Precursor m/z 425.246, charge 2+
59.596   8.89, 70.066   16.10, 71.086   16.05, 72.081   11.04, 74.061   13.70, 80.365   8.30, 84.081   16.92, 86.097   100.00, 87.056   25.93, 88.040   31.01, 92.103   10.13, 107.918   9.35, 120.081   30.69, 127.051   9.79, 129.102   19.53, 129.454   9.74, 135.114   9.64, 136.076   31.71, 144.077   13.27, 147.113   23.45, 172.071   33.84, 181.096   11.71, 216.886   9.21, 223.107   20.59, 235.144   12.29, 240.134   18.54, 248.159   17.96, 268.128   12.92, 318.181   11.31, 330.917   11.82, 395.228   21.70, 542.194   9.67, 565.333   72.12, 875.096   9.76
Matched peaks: y1 +K 147.113; y2 +T 248.159; y3 +F 395.228; y5 +GL 565.333; b2 +NG 172.071; y1-H2O 129.102; b3-NH3 268.128; a1 87.056; a2 144.077; int GLF 318.181; immonium T 74.061; immonium K-NH3 84.081; immonium L/I 86.097; immonium F 120.081
Candidates: {"NGLGLFTK": "99%"}
Theoretical neutral mass: 848.4756 Da; Share of listed intensity explained: 60%; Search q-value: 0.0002; Stretches of unproven order: N1-G2, G4-L5

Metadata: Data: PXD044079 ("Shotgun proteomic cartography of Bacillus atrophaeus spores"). This one is from Bacillus atrophaeus ATCC 9372. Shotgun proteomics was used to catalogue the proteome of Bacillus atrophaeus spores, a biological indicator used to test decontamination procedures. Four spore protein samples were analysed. Experimental condition: strain: ATCC 9372; material: spores; extract: SDS-PAGE single band, trypsin digest. Protease used: trypsin. These spectra were measured on Q Exactive HF.